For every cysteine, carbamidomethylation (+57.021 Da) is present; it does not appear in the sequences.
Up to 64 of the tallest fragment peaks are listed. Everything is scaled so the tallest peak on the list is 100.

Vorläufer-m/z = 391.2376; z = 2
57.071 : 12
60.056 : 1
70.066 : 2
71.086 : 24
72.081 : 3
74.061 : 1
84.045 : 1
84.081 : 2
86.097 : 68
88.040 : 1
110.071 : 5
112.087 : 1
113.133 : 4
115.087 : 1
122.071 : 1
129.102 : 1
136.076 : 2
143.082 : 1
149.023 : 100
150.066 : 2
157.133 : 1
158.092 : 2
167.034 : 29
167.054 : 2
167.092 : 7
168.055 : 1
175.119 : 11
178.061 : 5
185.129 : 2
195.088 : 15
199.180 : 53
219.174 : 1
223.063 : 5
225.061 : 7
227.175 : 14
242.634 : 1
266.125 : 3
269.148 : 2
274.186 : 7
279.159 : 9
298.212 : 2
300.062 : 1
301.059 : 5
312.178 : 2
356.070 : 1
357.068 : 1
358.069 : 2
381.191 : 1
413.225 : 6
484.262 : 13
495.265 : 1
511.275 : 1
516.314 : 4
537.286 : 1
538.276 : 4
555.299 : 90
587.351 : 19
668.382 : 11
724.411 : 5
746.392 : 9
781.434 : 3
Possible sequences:
  IIAATHR	0.50
  LIAATHR	0.50
The sequence fits with Ile and with Leu.
What each peak is under the best match:
y1: 175.119
y2: 312.178
y3: 413.225
y4: 484.262
y4^2+: 242.634
y5: 555.299
y6: 668.382
b2: 227.175
b3: 298.212
y1-NH3: 158.092
y5-H2O: 537.286
y5-NH3: 538.276
y5-H2O^2+: 269.148
a2: 199.180
AA-CO internal: 115.087
AA internal: 143.082
IA-CO internal: 157.133
IA internal: 185.129
immonium T: 74.061
immonium L/I: 86.097
immonium H: 110.071
immonium R-NH3: 112.087

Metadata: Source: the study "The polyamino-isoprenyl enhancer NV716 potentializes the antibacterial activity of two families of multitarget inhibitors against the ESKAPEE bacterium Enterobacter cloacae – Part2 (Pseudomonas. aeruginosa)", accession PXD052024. Source species: Pseudomonas aeruginosa BWHPSA046. Sample details: strain: PAO1; material: total cell lysate; extract: streptavidin enrichment of desthiobiotin-clicked proteins. Enzyme: trypsin. The peptides were measured on Q Exactive Plus. These are deconvoluted peaks, so an ion of higher charge, the precursor included, can appear at its 1+ m/z.